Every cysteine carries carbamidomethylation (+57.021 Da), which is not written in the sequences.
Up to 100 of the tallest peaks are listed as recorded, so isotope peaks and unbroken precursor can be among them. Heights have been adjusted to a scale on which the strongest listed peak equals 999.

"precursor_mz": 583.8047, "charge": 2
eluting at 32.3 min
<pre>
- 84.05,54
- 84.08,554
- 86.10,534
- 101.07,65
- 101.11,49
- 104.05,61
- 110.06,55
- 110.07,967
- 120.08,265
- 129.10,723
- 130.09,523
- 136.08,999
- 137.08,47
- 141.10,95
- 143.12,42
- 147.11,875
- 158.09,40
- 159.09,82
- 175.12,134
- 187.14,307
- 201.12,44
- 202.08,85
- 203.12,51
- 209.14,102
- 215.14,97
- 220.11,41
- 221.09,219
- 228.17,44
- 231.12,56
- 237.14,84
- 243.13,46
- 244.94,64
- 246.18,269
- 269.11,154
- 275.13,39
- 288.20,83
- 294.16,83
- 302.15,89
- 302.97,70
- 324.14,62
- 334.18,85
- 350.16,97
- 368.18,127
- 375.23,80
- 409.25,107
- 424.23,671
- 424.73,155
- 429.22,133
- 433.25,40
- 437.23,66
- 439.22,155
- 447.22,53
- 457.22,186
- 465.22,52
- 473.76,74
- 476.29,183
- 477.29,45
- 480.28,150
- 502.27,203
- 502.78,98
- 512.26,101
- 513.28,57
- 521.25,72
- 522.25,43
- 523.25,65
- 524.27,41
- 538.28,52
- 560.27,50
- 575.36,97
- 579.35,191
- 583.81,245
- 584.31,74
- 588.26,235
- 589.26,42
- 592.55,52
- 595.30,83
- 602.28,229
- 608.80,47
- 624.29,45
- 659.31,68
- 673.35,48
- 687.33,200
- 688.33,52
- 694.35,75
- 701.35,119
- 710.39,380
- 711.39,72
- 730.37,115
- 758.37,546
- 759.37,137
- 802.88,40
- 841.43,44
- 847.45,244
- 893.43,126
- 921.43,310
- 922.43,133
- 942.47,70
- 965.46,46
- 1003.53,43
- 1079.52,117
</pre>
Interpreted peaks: 147.11 is y1, 246.18 is y2, 409.25 is y3, 480.28 is y4, 579.35 is y5, 710.39 is y6, 847.45 is y7, 424.23 is y7++, 473.76 is y8++, 1003.53 is y9, 502.27 is y9++, 221.09 is b2, 457.22 is b4, 588.26 is b5, 687.33 is b6, 758.37 is b7, 921.43 is b8, 129.10 is y1-H2O, 130.09 is y1-NH3, 228.17 is y2-H2O, 302.15 is b3-H2O, 439.22 is b4-H2O, 429.22 is a4, 560.27 is a5, 730.37 is a7, 893.43 is a8, 583.81 is precursor++, 203.12 is MV-CO internal, 209.14 is VH-CO internal, 231.12 is MV internal, 237.14 is VH internal, 269.11 is HM internal, 294.16 is GVH internal, 334.18 is VAY internal, 368.18 is VHM internal, 465.22 is MVAY internal, 84.08 is Imm-K-NH3, 101.11 is Imm-K, 104.05 is Imm-M, 110.07 is Imm-H, 136.08 is Imm-Y, 137.08 is Imm-Y isotope, 424.73 is y7++ isotope, 584.31 is precursor++ isotope, 589.26 is b5 isotope, 688.33 is b6 isotope, 711.39 is y6 isotope, 759.37 is b7 isotope, 922.43 is b8 isotope
Possible identities:
#1 YGVHMVAYVK - 99%
Mods: none; Monoisotopic mass: 1165.5954 Da; Share of listed intensity explained: 71%; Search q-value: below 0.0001
Likely also present: LRNEPDEDGFVTVTR (3+), giving 175.12 is y1, 375.23 is y3, 476.29 is y4, 513.28 is b4, 575.36 is y5

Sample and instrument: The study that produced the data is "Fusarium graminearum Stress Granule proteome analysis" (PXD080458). Species: Fusarium graminearum. Sample conditions: extract: stress granule-enriched fraction. The digesting enzyme was trypsin. The peptides were measured on Q Exactive.